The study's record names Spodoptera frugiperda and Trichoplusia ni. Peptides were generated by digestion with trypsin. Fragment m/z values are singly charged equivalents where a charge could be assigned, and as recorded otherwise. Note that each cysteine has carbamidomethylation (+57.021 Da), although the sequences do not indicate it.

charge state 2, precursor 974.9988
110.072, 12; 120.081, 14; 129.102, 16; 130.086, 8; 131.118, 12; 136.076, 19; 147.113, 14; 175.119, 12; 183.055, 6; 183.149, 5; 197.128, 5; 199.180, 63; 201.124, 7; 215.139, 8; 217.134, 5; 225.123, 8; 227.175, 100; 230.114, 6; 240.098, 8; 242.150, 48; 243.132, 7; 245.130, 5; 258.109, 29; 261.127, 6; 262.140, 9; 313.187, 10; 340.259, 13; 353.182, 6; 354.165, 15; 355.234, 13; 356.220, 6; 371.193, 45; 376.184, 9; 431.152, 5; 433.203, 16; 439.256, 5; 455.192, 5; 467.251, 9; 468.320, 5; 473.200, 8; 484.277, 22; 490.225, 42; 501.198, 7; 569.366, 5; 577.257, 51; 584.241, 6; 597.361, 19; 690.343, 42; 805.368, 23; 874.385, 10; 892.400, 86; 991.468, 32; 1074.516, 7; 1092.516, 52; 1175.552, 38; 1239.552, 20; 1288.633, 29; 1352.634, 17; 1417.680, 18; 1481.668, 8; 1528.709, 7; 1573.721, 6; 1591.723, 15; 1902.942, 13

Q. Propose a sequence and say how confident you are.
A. LLIQELM[Oxidation]TVSDLSGGNDK
Certainty: almost certain

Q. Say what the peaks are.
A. 129.102 is y1-H2O; 130.086 is y1-NH3; 147.113 is y1; 199.180 is a2; 201.124 is int(TV); 215.139 is int(EL-CO); 225.123 is int(EL-H2O); 227.175 is b2; 230.114 is int(QE-CO); 240.098 is int(QE-H2O); 242.150 is int(IQ); 243.132 is int(EL); 258.109 is int(QE); 261.127 is int(LM[Oxidation]); 262.140 is y2; 340.259 is b3; 353.182 is int(IQE-H2O); 355.234 is int(LIQ); 371.193 is int(IQE); 376.184 is y3; 433.203 is y4; 468.320 is b4; 473.200 is y5-NH3; 484.277 is int(LIQE); 490.225 is y5; 569.366 is a5; 577.257 is y6; 597.361 is b5; 690.343 is y7; 805.368 is y8; 874.385 is y9-H2O; 892.400 is y9; 991.468 is y10; 1092.516 is y11; 1175.552 is y12-CH4SO; 1239.552 is y12; 1288.633 is y13-CH4SO; 1352.634 is y13; 1417.680 is y14-CH4SO; 1481.668 is y14; 1591.723 is y15-H2O

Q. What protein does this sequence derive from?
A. SFRICE_010962 (SFRICE_010962, A0A2H1WBK0, Spodoptera frugiperda), residues 445 to 462.

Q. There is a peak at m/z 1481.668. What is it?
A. mz=1481.668; ion=y14; description=the last 14 residues (ELMTVSDLSGGNDK), charge 1+